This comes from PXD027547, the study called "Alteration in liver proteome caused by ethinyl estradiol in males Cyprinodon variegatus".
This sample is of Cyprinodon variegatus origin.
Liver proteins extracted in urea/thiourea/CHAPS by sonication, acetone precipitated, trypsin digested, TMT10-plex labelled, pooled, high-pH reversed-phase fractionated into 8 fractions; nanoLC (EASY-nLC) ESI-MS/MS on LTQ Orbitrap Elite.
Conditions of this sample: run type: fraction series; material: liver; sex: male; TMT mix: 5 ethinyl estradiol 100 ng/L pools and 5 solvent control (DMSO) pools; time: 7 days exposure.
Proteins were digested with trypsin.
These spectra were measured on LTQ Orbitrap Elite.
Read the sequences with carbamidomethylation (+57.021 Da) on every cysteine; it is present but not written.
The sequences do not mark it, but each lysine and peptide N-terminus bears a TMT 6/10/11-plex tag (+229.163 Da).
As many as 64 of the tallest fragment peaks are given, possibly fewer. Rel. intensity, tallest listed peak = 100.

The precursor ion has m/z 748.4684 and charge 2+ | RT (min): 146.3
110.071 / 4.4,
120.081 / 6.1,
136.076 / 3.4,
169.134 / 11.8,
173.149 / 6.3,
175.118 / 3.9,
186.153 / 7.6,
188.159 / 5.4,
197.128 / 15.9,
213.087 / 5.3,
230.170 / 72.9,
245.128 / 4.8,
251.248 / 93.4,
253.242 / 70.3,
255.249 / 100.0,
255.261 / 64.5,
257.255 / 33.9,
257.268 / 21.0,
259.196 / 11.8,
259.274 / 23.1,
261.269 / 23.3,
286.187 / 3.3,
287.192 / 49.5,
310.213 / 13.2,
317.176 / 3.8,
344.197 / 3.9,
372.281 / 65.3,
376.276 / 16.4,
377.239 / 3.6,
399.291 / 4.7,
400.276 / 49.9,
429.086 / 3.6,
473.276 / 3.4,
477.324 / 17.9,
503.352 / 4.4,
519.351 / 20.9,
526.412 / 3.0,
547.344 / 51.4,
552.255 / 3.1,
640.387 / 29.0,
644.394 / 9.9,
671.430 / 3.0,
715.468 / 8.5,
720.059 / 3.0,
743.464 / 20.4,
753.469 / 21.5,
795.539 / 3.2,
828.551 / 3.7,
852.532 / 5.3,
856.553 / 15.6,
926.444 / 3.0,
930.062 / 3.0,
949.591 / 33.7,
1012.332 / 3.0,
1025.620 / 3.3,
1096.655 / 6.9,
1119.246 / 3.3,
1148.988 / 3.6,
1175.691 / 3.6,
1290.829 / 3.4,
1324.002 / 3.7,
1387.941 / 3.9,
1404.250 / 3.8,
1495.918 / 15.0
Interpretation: GIFPVLYTK
Confidence in the match: high
Elemental formula: C68[13C]8H120N12[15N]2O16
Mass error: +0.4 ppm
Bonds covered: 8 of 8
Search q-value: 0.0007
Stretches of unproven order: none
Fragment assignments:
110.071 / 4.4 [unknown],
120.081 / 6.1 [imm. F],
136.076 / 3.4 [imm. Y],
169.134 / 11.8 [unknown],
173.149 / 6.3 [unknown],
175.118 / 3.9 [unknown],
186.153 / 7.6 [unknown],
188.159 / 5.4 [unknown],
197.128 / 15.9 [unknown],
213.087 / 5.3 [unknown],
230.170 / 72.9 [whole tag],
245.128 / 4.8 [unknown],
251.248 / 93.4 [unknown],
253.242 / 70.3 [unknown],
255.249 / 100.0 [unknown],
255.261 / 64.5 [unknown],
257.255 / 33.9 [unknown],
257.268 / 21.0 [unknown],
259.196 / 11.8 [a1+],
259.274 / 23.1 [unknown],
261.269 / 23.3 [unknown],
286.187 / 3.3 [unknown],
287.192 / 49.5 [b1+],
310.213 / 13.2 [internal PVL],
317.176 / 3.8 [unknown],
344.197 / 3.9 [internal FPV],
372.281 / 65.3 [a2+],
376.276 / 16.4 [y1+],
377.239 / 3.6 [y4++],
399.291 / 4.7 [unknown],
400.276 / 49.9 [b2+],
429.086 / 3.6 [unknown],
473.276 / 3.4 [internal PVLY],
477.324 / 17.9 [y2+],
503.352 / 4.4 [unknown],
519.351 / 20.9 [a3+],
526.412 / 3.0 [unknown],
547.344 / 51.4 [b3+],
552.255 / 3.1 [unknown],
640.387 / 29.0 [y3+],
644.394 / 9.9 [b4+],
671.430 / 3.0 [unknown],
715.468 / 8.5 [a5+],
720.059 / 3.0 [unknown],
743.464 / 20.4 [b5+],
753.469 / 21.5 [y4+],
795.539 / 3.2 [unknown],
828.551 / 3.7 [a6+],
852.532 / 5.3 [y5+],
856.553 / 15.6 [b6+],
926.444 / 3.0 [unknown],
930.062 / 3.0 [unknown],
949.591 / 33.7 [y6+],
1012.332 / 3.0 [unknown],
1025.620 / 3.3 [unknown],
1096.655 / 6.9 [y7+],
1119.246 / 3.3 [unknown],
1148.988 / 3.6 [unknown],
1175.691 / 3.6 [unknown],
1290.829 / 3.4 [unknown],
1324.002 / 3.7 [unknown],
1387.941 / 3.9 [unknown],
1404.250 / 3.8 [unknown],
1495.918 / 15.0 [unknown]